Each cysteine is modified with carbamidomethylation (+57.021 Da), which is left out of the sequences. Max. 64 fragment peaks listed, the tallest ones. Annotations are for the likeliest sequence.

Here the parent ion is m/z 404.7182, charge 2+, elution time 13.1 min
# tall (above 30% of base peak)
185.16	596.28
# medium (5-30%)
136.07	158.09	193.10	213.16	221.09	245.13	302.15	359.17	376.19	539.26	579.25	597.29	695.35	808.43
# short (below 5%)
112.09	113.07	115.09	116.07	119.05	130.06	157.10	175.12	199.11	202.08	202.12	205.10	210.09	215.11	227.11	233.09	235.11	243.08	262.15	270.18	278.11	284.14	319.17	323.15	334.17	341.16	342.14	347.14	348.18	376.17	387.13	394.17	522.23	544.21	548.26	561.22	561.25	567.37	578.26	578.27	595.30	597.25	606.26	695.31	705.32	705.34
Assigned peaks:
112.09 Imm-R-17
136.07 Imm-Y
157.10 int(VG)
158.09 y1-17
175.12 y1
185.16 a2
193.10 int(GY-28)
202.08 int(GGS)
213.16 b2
221.09 int(GY)
245.13 y2-17
262.15 y2
270.18 b3
278.11 int(GYG)
302.15 y3-17
319.17 y3
348.18 y7^2+
359.17 y4-17
376.19 y4
522.23 y5-17
539.26 y5
578.27 y6-18
579.25 y6-17
596.28 y6
695.35 y7
808.43 parent
Call: LVGYGGSR (confidence 99%)
Elemental formula: C35H57N11O11
Intensity explained: 82%
Bond coverage: 7 of 7

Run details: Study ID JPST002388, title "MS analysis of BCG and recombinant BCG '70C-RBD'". Experimental condition: organism: Mycobacterium bovis BCG; medium: Sauton medium; extract: SDS-PAGE gel band, in-gel trypsin digest. Enzyme: trypsin. The spectra were recorded on TripleTOF 5600.